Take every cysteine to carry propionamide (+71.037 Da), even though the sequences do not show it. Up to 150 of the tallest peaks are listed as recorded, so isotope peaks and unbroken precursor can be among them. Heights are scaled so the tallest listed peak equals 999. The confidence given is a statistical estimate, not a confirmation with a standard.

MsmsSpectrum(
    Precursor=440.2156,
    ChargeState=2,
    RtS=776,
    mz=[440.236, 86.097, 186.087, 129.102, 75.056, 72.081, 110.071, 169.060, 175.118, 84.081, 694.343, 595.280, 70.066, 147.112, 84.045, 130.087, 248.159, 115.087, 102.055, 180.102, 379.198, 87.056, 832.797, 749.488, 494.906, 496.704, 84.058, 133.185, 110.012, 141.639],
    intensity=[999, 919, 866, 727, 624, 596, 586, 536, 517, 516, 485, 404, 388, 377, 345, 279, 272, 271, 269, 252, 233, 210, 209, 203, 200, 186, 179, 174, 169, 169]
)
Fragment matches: 72.08 -> imm(V), 84.05 -> imm(E-H2O), 84.08 -> imm(K-NH3), 102.06 -> imm(E), 129.10 -> y1-H2O, 130.09 -> y1-NH3, 147.11 -> y1, 169.06 -> b2-NH3, 186.09 -> b2, 248.16 -> y2, 379.20 -> y3, 595.28 -> y5, 694.34 -> y6
Peptide candidates:
1) GQVSEMTK | 99%
Monoisotopic mass: 878.4168 Da
Explained intensity: 49%
Cleavages seen: 5 of 7
Protein match: Tax1-binding protein 1 homolog (TAX1BP1, Q2KJE0)
Species: Bos taurus
Measured neutral mass: 878.417 Da
Stretches of unproven order: G1-Q2, S4-E5

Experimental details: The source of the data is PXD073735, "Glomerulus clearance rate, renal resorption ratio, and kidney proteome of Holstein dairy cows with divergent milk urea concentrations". Taxon: Bos taurus. Sample conditions: strain: German Holstein; material: kidney cortex and medulla; medium: total mixed ration, 15% crude protein. For digestion, trypsin was used. Instrument of acquisition: Q Exactive HF.